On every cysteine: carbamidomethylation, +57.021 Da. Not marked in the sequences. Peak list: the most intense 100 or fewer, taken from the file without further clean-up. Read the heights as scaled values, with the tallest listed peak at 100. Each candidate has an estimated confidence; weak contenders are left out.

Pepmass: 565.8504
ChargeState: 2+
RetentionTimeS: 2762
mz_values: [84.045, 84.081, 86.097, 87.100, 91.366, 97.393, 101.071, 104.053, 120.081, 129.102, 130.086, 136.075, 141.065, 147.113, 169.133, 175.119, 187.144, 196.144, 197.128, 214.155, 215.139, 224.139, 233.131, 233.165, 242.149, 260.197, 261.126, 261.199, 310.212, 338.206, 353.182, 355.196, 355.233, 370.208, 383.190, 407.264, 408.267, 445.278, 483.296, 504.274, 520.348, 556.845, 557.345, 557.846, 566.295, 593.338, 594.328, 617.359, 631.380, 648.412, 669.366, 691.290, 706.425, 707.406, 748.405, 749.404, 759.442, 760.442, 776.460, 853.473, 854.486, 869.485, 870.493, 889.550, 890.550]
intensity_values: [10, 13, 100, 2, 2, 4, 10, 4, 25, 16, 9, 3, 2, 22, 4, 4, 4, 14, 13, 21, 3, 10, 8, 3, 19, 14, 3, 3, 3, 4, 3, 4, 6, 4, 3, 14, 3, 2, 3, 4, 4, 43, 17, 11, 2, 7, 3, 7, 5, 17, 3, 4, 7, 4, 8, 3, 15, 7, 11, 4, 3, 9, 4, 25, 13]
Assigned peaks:
m/z 147.11: y1 +K
m/z 260.20: y2 +L
m/z 407.26: y3 +F
m/z 520.35: y4 +L
m/z 648.41: y5 +Q
m/z 776.46: y6 +Q
m/z 889.55: y7 +L
m/z 445.28: y7^2
m/z 242.15: b2 +QL
m/z 355.23: b3 +L
m/z 483.30: b4 +Q
m/z 129.10: y1-H2O
m/z 130.09: y1-NH3
m/z 631.38: y5-NH3
m/z 759.44: y6-NH3
m/z 224.14: b2-H2O
m/z 338.21: b3-NH3
m/z 593.34: b5-H2O
m/z 594.33: b5-NH3
m/z 706.43: b6-H2O
m/z 707.41: b6-NH3
m/z 101.07: a1
m/z 214.16: a2
m/z 556.85: parent-H2O^2
m/z 370.21: internal LQQ
m/z 84.05: imm(Q-NH3)
m/z 84.08: imm(K-NH3)
m/z 86.10: imm(L/I)
m/z 120.08: imm(F)
m/z 87.10: imm(L/I) 13C
m/z 261.20: y2 13C
m/z 408.27: y3 13C
m/z 557.35: parent-H2O^2 13C
m/z 557.85: parent-H2O^2 13C2
m/z 760.44: y6-NH3 13C
m/z 890.55: y7 13C
Plausible peptides:
1. QLLQQLFLK: high
Modified residues: none
Molecular formula: C54H91N13O13
Precursor error: +0.3 ppm
Bond coverage: 7 of 8
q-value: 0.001
Precursor neutral mass: 1129.686 Da

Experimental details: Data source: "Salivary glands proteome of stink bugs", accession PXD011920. Sample details: material: salivary glands (mature females); extract: soluble protein, trypsin digest. The proteins underwent trypsin digestion. Data were collected on Q Exactive Plus.